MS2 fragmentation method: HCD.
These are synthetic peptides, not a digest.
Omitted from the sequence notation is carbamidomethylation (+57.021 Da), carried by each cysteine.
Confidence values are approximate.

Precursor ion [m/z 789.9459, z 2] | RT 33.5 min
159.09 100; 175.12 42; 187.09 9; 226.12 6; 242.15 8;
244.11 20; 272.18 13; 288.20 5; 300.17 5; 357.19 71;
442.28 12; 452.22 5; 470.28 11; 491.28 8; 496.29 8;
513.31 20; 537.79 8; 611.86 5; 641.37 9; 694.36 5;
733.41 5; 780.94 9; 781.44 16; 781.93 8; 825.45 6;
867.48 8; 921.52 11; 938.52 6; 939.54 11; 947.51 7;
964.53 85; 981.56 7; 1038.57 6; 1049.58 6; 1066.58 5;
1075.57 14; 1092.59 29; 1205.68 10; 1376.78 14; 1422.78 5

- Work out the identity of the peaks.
  y1 +R (175.12); y2 +L (288.20); y4 +PQ (513.31); y5 +Q (641.37); y8 +PSR (981.56); y8(2+) (491.28); y10(2+) +IQ (611.86); y12(2+) +GW (733.41); b3 +LGW (357.19); b4 +I (470.28); b8 (938.52); b9 +Q (1066.58); y4-NH3 (496.29); y7-NH3 (867.48); y8-NH3 (964.53); y9-NH3 (1092.59); y10-NH3 (1205.68); a4 (442.28); precursor-H2O(2+) (780.94); precursor-NH3(2+) (781.44); int QP (226.12); int IQ (242.15); int GW (244.11); int WI-CO (272.18); int WI (300.17); int PSRQPQ (694.36); imm(W) (159.09)

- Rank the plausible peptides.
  {"LGWIQPSRQPQLR": "confident, 99%"}

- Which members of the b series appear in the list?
  b3, b4, b8 and b9.